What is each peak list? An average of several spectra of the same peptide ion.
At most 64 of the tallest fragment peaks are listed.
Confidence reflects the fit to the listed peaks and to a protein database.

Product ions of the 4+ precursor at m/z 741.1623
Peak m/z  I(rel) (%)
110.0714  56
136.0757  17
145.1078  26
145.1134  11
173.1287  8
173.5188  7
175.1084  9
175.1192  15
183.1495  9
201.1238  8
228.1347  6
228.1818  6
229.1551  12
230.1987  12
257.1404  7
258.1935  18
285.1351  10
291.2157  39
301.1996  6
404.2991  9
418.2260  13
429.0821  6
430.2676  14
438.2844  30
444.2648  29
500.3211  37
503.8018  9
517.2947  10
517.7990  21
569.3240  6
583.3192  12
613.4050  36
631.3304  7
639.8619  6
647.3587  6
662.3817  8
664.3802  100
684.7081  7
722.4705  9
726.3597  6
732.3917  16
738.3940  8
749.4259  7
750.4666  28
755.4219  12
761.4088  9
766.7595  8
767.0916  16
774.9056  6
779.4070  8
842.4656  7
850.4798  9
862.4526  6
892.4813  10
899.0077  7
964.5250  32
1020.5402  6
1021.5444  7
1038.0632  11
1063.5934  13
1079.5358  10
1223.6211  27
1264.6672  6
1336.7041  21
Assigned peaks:
664.3802,y4
110.0714,immonium H
291.2157,y1
500.3211,b3
613.4050,b4
964.5250,y13(2+)
438.2844,y2
444.2648,b6(2+)
750.4666,b5
145.1078,whole tag
517.7990,b7(2+)
258.1935,b1
136.0757,immonium Y
767.0916,b16(3+) iso1
583.3192,b8(2+)
230.1987,a1
1038.0632,y14(2+)
285.1351,int. HF
761.4088,b11(2+)
722.4705,a5
779.4070,y5
766.7595,b16(3+)
257.1404,int. HF-CO
899.0077,y12(2+)
842.4656,y11(2+)
647.3587,y4-NH3
228.1347,int. LN
639.8619,b9(2+)
ID: (+144.10)-IIEIHHFMLNELYK(+144.10)IDPEFK(+144.10) 99%
PTMs: an iTRAQ 4-plex tag on the N-terminus, an iTRAQ 4-plex tag on K14 and an iTRAQ 4-plex tag on K20 | Molecular formula: C132[13C]9H217N30[15N]3O34S | Cleavages seen: 13 of 19

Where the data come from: Source organism: Plasmodium falciparum. Acquired with HCD fragmentation.